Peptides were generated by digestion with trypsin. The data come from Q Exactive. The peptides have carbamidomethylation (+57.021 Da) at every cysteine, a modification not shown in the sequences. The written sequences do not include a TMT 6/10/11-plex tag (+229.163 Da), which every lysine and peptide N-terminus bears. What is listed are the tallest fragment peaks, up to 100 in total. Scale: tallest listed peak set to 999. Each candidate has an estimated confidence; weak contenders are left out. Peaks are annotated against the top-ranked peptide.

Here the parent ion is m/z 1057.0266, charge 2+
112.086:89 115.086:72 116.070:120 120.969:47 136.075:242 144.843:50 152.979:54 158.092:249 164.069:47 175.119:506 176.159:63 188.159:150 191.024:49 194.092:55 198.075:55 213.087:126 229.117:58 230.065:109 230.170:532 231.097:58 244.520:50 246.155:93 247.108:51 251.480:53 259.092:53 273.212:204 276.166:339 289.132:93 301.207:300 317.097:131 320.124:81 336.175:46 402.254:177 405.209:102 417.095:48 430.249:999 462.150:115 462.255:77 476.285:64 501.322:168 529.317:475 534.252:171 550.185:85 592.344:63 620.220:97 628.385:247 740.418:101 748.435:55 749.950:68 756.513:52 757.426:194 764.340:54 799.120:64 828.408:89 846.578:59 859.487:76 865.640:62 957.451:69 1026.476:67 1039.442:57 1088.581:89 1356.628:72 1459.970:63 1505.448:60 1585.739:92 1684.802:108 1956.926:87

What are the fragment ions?
| m/z | ion |
|---|---|
| 112.086 | immonium R-NH3 |
| 136.075 | immonium Y |
| 158.092 | y1-NH3 |
| 175.119 | y1 |
| 213.087 | ET-H2O internal |
| 229.117 | EV internal |
| 230.170 | tag ion |
| 231.097 | ET internal |
| 259.092 | EE internal |
| 273.212 | a1 |
| 276.166 | y2 |
| 301.207 | b1 |
| 402.254 | a2 |
| 405.209 | y3 |
| 430.249 | b2 |
| 501.322 | a3 |
| 529.317 | b3 |
| 534.252 | y4 |
| 628.385 | b4 |
| 757.426 | b5 |
| 764.340 | y6 |
| 1026.476 | y8 |
| 1356.628 | y11 |

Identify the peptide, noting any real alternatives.
AEVVETTQVYTEEETR
Conf.: 99%